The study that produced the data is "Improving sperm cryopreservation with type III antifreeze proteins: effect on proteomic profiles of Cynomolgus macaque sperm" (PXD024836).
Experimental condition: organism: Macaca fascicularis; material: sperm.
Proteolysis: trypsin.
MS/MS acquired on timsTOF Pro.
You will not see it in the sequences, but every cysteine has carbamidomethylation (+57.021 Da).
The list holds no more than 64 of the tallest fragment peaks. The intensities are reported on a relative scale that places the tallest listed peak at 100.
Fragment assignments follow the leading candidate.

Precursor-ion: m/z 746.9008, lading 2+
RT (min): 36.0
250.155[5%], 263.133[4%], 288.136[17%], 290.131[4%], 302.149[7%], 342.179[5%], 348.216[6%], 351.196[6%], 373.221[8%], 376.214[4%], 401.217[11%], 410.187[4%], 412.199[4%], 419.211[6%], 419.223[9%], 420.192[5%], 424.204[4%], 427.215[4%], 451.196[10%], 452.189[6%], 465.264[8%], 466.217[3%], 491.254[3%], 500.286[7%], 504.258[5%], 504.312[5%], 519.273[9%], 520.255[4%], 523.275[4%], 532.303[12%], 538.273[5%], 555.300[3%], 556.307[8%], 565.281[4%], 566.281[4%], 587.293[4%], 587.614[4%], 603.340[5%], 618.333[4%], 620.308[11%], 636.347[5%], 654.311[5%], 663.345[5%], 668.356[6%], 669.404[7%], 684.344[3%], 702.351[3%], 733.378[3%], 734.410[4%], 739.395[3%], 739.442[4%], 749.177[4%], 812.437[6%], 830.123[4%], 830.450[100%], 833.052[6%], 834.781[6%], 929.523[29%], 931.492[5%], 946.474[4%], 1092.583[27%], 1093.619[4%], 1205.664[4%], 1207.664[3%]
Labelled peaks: y4 519.273; y7 +PLT 830.450; y8 +V 929.523; y8++ 465.264; y9 +Y 1092.583; y10 +I 1205.664; y10++ 603.340; b3 +MGV 288.136; b4 +I 401.217; b6 +YV 663.345; y7-H2O 812.437; a4 373.221; int(PLTD) 427.215; int(PLTDKE) 684.344
Candidate: MGVIYVPLTDKEK
Estimated confidence: 0.90
Modified residues: none; Matched intensity: 48%; Backbone bonds with an ion: 5 of 12; Neutral mass: 1491.787 Da; Specificity: one end was not made by the enzyme; Residues the ladder does not order: M1-V3, P7-T9, D10-K13